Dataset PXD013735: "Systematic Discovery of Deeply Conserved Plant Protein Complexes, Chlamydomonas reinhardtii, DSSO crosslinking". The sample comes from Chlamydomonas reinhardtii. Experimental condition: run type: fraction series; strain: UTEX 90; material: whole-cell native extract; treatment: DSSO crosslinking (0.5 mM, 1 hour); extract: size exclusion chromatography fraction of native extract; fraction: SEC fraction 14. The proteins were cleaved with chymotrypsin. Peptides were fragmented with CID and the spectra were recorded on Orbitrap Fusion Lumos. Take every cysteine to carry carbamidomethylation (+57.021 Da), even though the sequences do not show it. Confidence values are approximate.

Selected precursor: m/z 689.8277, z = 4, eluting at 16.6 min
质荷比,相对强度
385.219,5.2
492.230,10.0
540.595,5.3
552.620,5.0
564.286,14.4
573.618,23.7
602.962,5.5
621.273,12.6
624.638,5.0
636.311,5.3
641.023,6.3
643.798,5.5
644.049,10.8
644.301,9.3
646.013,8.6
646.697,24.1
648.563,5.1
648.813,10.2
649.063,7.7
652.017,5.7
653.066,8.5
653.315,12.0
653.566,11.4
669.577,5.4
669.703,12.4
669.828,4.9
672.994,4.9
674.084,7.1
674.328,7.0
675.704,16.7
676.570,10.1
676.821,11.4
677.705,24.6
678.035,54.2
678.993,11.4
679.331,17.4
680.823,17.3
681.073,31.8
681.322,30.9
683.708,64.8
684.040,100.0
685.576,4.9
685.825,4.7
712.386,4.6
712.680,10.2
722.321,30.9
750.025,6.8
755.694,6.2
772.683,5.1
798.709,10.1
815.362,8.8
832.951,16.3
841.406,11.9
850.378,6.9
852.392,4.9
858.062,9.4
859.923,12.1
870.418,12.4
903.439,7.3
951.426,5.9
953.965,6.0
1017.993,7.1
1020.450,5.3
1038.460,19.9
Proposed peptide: ALKEGSRDSADKDM[+15.9949]VVSTQTEEKSE - very strong
Modifications: oxidation on M14
Formula: C110H186N32O48S
Calculated mass: 2755.2818 Da
Explained intensity: 34%
Bonds covered: 12 of 24
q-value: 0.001
Species: Chlamydomonas reinhardtii
Observed mass: 2755.282 Da
Residues whose order the peaks leave open: A1-L2, E4-V15
Peaks accounted for: [(492.23, "y4"), (540.60, "b15^3+"), (573.62, "b16^3+"), (621.27, "y5"), (636.31, "b18^3+"), (643.80, "y23^4+"), (644.05, "y23^4+ iso1"), (644.30, "y23^4+ iso2"), (678.99, "b19^3+"), (679.33, "b19^3+ iso1"), (685.58, "precursor-NH3^4+"), (685.83, "precursor-NH3^4+ iso1"), (712.68, "b20^3+"), (722.32, "y6"), (755.69, "b21^3+"), (798.71, "b22^3+"), (815.36, "y22^3+"), (841.41, "b23^3+"), (850.38, "y7"), (858.06, "y23^3+"), (859.92, "b16^2+"), (870.42, "b24^3+"), (903.44, "b17^2+"), (951.43, "y8"), (953.97, "b18^2+"), (1017.99, "b19^2+"), (1020.45, "y9-H2O"), (1038.46, "y9")]